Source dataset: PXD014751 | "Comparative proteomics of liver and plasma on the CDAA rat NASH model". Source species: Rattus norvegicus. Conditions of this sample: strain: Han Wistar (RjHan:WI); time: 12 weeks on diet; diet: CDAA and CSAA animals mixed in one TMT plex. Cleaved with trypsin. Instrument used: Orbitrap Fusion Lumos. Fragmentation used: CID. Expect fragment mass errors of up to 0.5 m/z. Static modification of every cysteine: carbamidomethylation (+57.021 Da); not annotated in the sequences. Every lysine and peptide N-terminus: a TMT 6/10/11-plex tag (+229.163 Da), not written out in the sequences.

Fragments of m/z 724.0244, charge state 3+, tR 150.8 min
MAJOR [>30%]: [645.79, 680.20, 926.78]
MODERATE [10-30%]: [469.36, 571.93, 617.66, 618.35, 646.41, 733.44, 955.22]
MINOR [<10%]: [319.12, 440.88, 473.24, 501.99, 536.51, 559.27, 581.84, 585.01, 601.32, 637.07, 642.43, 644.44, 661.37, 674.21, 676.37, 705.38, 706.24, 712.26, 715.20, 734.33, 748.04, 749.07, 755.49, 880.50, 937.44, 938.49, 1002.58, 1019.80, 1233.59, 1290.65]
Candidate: VFANPEDCAGFGKGEN
Confidence: 99%
PTMs: only the fixed ones | Elemental formula: C89[13C]8H146N22[15N]2O30S | Monoisotopic mass: 2169.0566 Da | Precursor mass error: -2.4 ppm | Intensity explained: 67% | Backbone bonds with an ion: 11 of 15 | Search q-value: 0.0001 | Taxon: Rattus norvegicus | Precursor neutral mass: 2169.051 Da
Assigned peaks: b(13)++ (926.78), b(10)++ (645.79), b(9)++ (617.66), y(5) (733.44), y(7)++ (469.36), b(14)++ (955.22), b(15)++ (1019.80), b(4) (661.37), b(12)++ (748.04), y(7) (937.44), b(10)-H2O++ (637.07), y(5) isotope (734.33), b(8)++ (581.84), y(4) (676.37), y(3) (319.12), b(10) (1290.65), y(12)++ (755.49), b(9) (1233.59), y(6)++ (440.88), y(7) isotope (938.49), b(7) (1002.58), b(4)-NH3 (644.44), y(10)++ (642.43), y(9)++ (585.01), y(6) (880.50)